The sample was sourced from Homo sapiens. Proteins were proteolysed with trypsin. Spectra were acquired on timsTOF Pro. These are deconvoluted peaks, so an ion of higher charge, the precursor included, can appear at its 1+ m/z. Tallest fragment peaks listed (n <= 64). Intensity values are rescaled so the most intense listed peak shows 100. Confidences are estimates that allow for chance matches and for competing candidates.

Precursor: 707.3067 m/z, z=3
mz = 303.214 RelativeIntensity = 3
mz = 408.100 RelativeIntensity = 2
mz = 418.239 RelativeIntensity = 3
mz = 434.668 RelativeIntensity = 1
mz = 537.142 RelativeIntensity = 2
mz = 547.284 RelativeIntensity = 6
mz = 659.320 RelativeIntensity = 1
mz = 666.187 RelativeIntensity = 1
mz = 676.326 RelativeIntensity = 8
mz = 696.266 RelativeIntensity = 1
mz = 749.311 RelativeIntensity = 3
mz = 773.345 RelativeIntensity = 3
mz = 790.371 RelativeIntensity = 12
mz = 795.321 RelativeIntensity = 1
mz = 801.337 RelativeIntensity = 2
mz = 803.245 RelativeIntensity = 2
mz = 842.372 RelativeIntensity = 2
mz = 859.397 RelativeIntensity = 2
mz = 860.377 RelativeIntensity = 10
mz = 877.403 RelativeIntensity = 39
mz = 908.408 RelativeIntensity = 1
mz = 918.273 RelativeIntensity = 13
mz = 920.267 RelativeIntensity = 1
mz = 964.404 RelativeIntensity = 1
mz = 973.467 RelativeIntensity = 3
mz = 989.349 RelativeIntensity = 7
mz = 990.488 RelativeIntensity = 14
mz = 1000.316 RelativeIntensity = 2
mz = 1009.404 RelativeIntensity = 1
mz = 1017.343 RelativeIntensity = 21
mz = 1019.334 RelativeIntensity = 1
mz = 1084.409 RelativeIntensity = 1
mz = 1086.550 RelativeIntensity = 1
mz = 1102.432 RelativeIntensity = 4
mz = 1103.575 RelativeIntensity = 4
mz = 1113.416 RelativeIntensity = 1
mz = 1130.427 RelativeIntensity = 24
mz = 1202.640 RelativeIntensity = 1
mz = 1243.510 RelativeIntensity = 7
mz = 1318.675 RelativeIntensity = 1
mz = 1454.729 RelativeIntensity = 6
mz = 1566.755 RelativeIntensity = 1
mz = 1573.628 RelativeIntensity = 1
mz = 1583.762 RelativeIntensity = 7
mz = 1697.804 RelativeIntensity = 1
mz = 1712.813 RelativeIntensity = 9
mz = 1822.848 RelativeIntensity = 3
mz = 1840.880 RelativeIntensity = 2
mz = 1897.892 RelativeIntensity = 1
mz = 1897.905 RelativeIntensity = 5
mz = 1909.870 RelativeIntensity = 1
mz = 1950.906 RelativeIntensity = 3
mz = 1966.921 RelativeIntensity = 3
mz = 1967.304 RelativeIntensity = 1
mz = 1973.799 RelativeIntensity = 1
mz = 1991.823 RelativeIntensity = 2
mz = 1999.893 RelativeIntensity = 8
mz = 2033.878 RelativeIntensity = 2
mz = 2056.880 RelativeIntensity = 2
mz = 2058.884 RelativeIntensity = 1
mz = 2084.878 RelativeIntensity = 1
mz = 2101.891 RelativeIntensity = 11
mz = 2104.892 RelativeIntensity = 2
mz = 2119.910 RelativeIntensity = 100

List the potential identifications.
- C[Cysteinyl]GQEEHDVLLSNEEDRK, 90%

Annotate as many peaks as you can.
  2119.910 prec+
  877.403 y7+
  1130.427 b9+
  1017.343 b8+
  990.488 y8+
  918.273 b7+
  790.371 y6+
  860.377 y7-NH3+
  1712.813 y14+
  676.326 y5+
  989.349 a8+
  1243.510 b10+
  1583.762 y13+
  547.284 y4+
  1454.729 y12+
  1102.432 a9+
  1103.575 y9+
  773.345 y6-NH3+
  418.239 y3+
  303.214 y2+
  1822.848 y15-H2O+
  973.467 y8-NH3+
  803.245 b6+
  408.100 b3+
  859.397 y7-H2O+
  537.142 b4+
  1000.316 b8-NH3+
  1840.880 y15+
  1202.640 y10+
  1573.628 b13+
  1566.755 y13-NH3+
  666.187 b5+
  1897.892 y16+
  1086.550 y9-NH3+
  1973.799 b16+

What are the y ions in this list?
y2, y3, y4, y5, y6, y7, y8, y9, y10, y12, y13, y14, y15 and y16.

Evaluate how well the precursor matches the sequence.
The expected m/z is 707.3055, making the error +1.7 ppm.